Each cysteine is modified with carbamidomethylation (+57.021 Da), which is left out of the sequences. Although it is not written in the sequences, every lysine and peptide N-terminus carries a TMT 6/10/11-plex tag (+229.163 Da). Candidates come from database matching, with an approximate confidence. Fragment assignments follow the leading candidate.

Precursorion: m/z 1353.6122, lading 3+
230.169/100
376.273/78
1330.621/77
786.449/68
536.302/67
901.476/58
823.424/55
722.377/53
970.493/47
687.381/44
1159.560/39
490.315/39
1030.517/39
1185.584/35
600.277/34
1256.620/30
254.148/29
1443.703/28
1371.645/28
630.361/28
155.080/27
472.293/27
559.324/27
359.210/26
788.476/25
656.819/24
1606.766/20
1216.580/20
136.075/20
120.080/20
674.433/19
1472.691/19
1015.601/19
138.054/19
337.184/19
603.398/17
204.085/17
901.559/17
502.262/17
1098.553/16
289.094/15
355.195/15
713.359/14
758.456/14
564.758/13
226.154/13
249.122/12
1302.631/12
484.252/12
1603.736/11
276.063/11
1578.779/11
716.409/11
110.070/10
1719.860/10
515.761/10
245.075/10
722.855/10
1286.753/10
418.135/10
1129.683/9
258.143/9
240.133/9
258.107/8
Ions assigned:
376.273,y1
536.302,y2
722.377,y3
823.424,y4
970.493,y5
1098.553,y6
1185.584,y7
1256.620,y8
1371.645,y9
1472.691,y10
1603.736,y11
359.210,b1
472.293,b2
559.324,b3
630.361,b4
687.381,b5
786.449,b6
901.476,b7
1030.517,b8
1159.560,b9
1216.580,b10
1330.621,b11
1443.703,b12
1606.766,b13
1719.860,b14
758.456,a6
1302.631,a11
1578.779,a13
245.075,int DE
249.122,int FT
258.107,int QE
276.063,int DC
289.094,int CQ
418.135,int CQE
120.080,immonium F
136.075,immonium Y
230.169,cleaved tag
Plausible peptides: {"EISAGVDEEGNIYLGFDCQEMTDASQFTWCK": "confident, 99%"}
Formula: C170[13C]8H266N40[15N]2O60S3
Monoisotopic mass: 4057.8426 Da
Intensity explained: 72%
Bond coverage: 25 of 30
Order not shown by the fragments: G15-E20

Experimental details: The peptides result from digestion with trypsin. Fragmentation technique: HCD.